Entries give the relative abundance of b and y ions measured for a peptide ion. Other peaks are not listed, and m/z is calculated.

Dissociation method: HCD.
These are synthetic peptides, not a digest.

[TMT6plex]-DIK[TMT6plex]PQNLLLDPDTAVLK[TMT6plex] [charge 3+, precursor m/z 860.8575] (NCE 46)
345.197 83 b1
376.276 73 y1
408.273 34 b3++
456.800 7 b4++
458.281 25 b2
489.360 57 y2
520.829 37 b5++
577.850 100 b6++
588.428 20 y3
634.392 22 b7++
690.934 5 b8++
760.513 10 y5
804.990 3 b10++
815.539 16 b3
875.540 3 y6
883.517 2 y14++
972.593 11 y7
1040.651 2 b5
1087.620 1 y8
1154.693 5 b6
1267.777 1 b7

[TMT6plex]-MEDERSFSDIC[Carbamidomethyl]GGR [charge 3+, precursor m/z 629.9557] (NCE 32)
175.119 4 y1
289.162 2 y3
361.211 3 b1
445.716 4 b5++
449.193 4 y4
489.232 1 b6++
490.253 4 b2
562.277 18 y5
577.772 10 y10++
605.280 62 b3
606.282 14 b8++
642.294 100 y11++
663.795 27 b9++
677.304 4 y6
699.807 3 y12++
720.337 3 b10++
734.323 4 b4
764.336 9 y7
800.353 2 b11++
828.863 2 b12++
911.404 4 y8
998.436 6 y9

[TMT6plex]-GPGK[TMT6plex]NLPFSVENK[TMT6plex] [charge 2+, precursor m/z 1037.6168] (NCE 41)
287.192 44 b1
376.276 66 y1
384.244 4 b2
441.266 14 b3
490.319 61 y2
513.329 11 b6++
619.361 33 y3
635.390 7 b8++
678.906 9 b9++
718.430 10 y4
728.440 4 b10++
798.524 34 b4
805.462 20 y5
894.525 7 y12++
912.567 100 b5
952.530 4 y6
1025.651 36 b6
1049.583 40 y7
1162.667 5 y8
1269.772 5 b8
1356.804 4 b9

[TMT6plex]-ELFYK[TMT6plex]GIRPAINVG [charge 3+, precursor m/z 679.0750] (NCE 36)
175.108 20 y2
359.213 60 b1
472.297 40 b2
570.347 60 b5++
598.858 40 b6++
619.365 40 b3
655.400 40 b7++
733.450 20 b8++
782.464 40 y12++
839.006 60 y13++
839.510 60 y8
874.037 20 b11++
896.531 20 y9
931.059 100 b12++

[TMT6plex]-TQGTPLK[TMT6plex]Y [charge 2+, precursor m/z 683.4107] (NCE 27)
331.218 23 b1
459.276 20 b2
516.298 10 b3
539.339 12 y2
592.874 100 b7++
617.346 57 b4
652.423 5 y3
749.476 70 y4
827.482 8 b6
850.524 8 y5
907.545 23 y6
1035.604 22 y7

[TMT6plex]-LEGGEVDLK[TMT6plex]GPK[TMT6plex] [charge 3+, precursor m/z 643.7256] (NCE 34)
343.254 10 b1
376.276 3 y1
444.308 8 y4++
472.297 9 b2
473.328 6 y2
500.850 100 y5++
529.318 1 b3
530.350 15 y3
558.363 5 y6++
607.897 8 y7++
700.414 10 b9++
700.929 8 y9++
715.382 4 b5
728.924 4 b10++
729.440 9 y10++
793.961 6 y11++
814.451 1 b6
929.478 15 b7